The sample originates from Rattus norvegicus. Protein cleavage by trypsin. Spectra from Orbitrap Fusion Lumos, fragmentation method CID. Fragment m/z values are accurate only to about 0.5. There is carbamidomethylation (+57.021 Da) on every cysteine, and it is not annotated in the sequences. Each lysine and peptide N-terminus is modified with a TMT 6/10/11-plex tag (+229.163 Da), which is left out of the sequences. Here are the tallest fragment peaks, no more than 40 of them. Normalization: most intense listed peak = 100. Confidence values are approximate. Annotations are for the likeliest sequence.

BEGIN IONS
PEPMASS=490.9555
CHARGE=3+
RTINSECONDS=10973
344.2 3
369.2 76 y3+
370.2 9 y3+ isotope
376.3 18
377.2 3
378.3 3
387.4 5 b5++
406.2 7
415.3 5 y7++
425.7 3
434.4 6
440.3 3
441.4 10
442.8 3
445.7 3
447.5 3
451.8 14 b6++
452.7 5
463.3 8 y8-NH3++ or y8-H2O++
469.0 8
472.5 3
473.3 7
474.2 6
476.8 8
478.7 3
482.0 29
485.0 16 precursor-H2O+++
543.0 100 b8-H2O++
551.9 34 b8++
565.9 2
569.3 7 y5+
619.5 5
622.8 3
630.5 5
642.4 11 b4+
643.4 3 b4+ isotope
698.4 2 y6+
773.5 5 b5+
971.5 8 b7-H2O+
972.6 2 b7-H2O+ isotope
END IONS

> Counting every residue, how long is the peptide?
It contains 11 residues.

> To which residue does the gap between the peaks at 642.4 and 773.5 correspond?
Difference 131.1, in line with methionine (M) (residue mass 131.0).

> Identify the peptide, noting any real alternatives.
VSILMESIPPR
Match confidence: 99%

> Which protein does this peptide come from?
Purine nucleoside phosphorylase (Pnp, P85973), residues 275 to 285.

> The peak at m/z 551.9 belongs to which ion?
m/z 551.9 is identified as b8++, representing the first 8 residues (VSILMESI), charge 2+.